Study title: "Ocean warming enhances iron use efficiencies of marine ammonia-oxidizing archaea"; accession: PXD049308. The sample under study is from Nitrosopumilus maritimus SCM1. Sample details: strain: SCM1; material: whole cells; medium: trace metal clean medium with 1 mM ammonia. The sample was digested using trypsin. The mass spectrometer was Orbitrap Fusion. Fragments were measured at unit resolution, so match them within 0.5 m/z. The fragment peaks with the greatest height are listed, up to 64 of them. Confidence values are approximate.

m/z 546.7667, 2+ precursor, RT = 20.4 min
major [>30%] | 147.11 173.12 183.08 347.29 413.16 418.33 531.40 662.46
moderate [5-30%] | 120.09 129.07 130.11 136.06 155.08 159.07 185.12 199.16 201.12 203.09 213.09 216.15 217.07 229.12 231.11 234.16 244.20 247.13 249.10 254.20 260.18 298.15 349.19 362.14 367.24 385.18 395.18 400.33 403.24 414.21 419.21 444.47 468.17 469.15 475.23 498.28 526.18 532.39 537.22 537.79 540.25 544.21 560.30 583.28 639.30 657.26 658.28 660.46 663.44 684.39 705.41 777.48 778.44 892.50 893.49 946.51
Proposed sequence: EADDMIASIK
Confidence: very high, 99%
Mods: none; Monoisotopic mass: 1091.5169 Da; Precursor error: +1.8 ppm; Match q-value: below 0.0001; Precursor neutral mass: 1091.519 Da; Residues the ladder does not order: E1-A2
Ions assigned: y1-H2O = 129.07 | y1 = 147.11 | a2 = 173.12 | b2-H2O = 183.08 | b2 = 201.12 | y2 = 260.18 | b3-H2O = 298.15 | y3 = 347.29 | y4-H2O = 400.33 | a4 = 403.24 | b4-H2O = 413.16 | b4-H2O 13C = 414.21 | y4 = 418.33 | y4 13C = 419.21 | y5 = 531.40 | y5 13C = 532.39 | prec-H2O^2+ = 537.79 | b5-H2O = 544.21 | b6-H2O = 657.26 | y6 = 662.46 | y6 13C = 663.44 | y7 = 777.48 | y7 13C = 778.44 | y8 = 892.50